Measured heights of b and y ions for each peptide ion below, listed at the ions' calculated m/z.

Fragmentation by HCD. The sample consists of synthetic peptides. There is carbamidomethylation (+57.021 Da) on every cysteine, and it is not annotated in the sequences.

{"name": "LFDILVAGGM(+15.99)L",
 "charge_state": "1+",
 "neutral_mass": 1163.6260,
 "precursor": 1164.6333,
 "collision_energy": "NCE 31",
 "moz": [261.160, 279.137, 336.159, 376.187, 393.180, 464.217, 489.271, 563.286, 602.355, 676.370, 701.423, 772.460, 886.503],
 "rel_int": [7, 10, 6, 100, 16, 30, 86, 27, 44, 11, 23, 7, 6],
 "ion": ["b2", "y2", "y3", "b3", "y4", "y5", "b4", "y6", "b5", "y7", "b6", "b7", "b9"]}

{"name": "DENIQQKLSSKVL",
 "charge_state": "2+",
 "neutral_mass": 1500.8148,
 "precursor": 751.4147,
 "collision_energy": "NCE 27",
 "moz": [231.170, 245.077, 359.120, 359.265, 446.297, 472.204, 515.816, 533.329, 572.358, 600.262, 629.380, 636.333, 646.413, 685.867, 693.901, 774.508, 856.416, 902.567, 969.500, 1030.625, 1056.532, 1257.753, 1271.659],
 "rel_int": [11, 18, 49, 7, 7, 22, 2, 10, 3, 6, 19, 17, 6, 100, 12, 8, 3, 7, 14, 15, 11, 1, 6],
 "ion": ["y2", "b2", "b3", "y3", "y4", "b4", "y9++", "y5", "y10++", "b5", "y11++", "b11++", "y6", "b12++", "y12++", "y7", "b7", "y8", "b8", "y9", "b9", "y11", "b11"]}

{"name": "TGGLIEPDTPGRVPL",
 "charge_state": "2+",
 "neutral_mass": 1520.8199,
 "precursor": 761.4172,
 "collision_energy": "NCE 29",
 "moz": [159.076, 216.098, 229.155, 328.223, 329.182, 442.266, 476.267, 571.309, 638.398, 739.446, 854.473, 884.436, 951.526, 1080.568, 1193.652, 1293.680],
 "rel_int": [2, 21, 16, 2, 36, 14, 6, 9, 18, 21, 3, 1, 100, 40, 15, 6],
 "ion": ["b2", "b3", "y2", "y3", "b4", "b5", "y9++", "b6", "y6", "y7", "y8", "b9", "y9", "y10", "y11", "b13"]}

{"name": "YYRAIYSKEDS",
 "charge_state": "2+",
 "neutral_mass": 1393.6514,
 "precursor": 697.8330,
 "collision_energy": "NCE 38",
 "moz": [106.050, 221.077, 327.134, 334.182, 350.119, 415.713, 421.201, 478.214, 483.235, 523.277, 554.272, 565.246, 587.798, 616.301, 645.312, 667.356, 728.310, 830.420, 841.394, 912.431, 917.452, 1045.547, 1068.532, 1174.589, 1231.595],
 "rel_int": [41, 28, 14, 3, 5, 2, 1, 23, 62, 5, 48, 11, 97, 2, 34, 97, 5, 100, 1, 2, 85, 62, 3, 4, 2],
 "ion": ["y1", "y2", "b2", "b5++", "y3", "b6++", "y7++", "y4", "b3", "b8++", "b4", "y5", "b9++", "y10++", "b10++", "b5", "y6", "b6", "y7", "y8", "b7", "b8", "y9", "b9", "y10"]}

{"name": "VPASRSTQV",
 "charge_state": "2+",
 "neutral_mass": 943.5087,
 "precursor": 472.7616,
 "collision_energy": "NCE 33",
 "moz": [118.086, 197.128, 246.145, 268.166, 414.222, 423.227, 590.326, 677.358, 699.378, 748.395, 827.437, 845.448],
 "rel_int": [8, 9, 2, 2, 9, 100, 2, 36, 3, 96, 5, 74],
 "ion": ["y1", "b2", "y2", "b3", "b8++", "y8++", "y5", "y6", "b7", "y7", "b8", "y8"]}